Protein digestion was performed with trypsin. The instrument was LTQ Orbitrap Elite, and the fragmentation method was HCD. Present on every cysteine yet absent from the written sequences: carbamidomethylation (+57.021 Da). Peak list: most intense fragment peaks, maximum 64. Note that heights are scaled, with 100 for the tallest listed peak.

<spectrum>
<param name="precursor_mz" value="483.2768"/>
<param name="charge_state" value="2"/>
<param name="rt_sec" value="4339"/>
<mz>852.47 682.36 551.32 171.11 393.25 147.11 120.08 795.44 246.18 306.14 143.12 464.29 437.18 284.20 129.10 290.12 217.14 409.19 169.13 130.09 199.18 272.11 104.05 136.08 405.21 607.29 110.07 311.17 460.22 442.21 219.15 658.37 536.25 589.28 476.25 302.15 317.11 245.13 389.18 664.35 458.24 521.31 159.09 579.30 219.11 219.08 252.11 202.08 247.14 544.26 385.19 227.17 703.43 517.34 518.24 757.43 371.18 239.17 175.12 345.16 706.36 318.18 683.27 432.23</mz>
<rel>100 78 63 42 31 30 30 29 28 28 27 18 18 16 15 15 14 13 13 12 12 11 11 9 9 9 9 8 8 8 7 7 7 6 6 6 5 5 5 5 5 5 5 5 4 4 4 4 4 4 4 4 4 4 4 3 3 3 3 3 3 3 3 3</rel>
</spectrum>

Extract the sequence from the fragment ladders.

The uncharged mass of the precursor at m/z 483.2768 (2+) is 964.539 Da.

y series | from C-terminus | start H2O + H+ (19.018):
y1 147.11: +128.09 = K
y2 246.18: +99.07 = V
y3 393.25: +147.07 = F
y4 464.29: +71.04 = A
y5 551.32: +87.03 = S
y6 682.36: +131.04 = M
y7 795.44: +113.08 = L/I
y8 852.47: +57.03 = G
From the last y ion up to MH+: 113.08 = L/I

In the b series, reading runs from the N-terminus and begins at a proton (1.007):
b2 171.11: +170.10 = a gap that could be A + V, or G + L/I
b3 284.20: +113.09 = L/I

Answer: the peptide is LGLMSAFVK, with calculated mass 964.542 Da. Caveat: nothing in these steps tells L from I.

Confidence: high
Ion assignments:
147.11 → y1
246.18 → y2
393.25 → y3
464.29 → y4
551.32 → y5
682.36 → y6
795.44 → y7
852.47 → y8
171.11 → b2
284.20 → b3
129.10 → y1-H2O
130.09 → y1-NH3
664.35 → y6-H2O
143.12 → a2
217.14 → internal LM-CO
219.08 → internal MS
219.11 → internal AF
219.15 → internal FV-CO
245.13 → internal LM
247.14 → internal FV
272.11 → internal MSA-H2O
290.12 → internal MSA
302.15 → internal GLM
306.14 → internal SAF
318.18 → internal AFV
389.18 → internal GLMS
405.21 → internal SAFV
437.18 → internal MSAF
104.05 → Imm-M
120.08 → Imm-F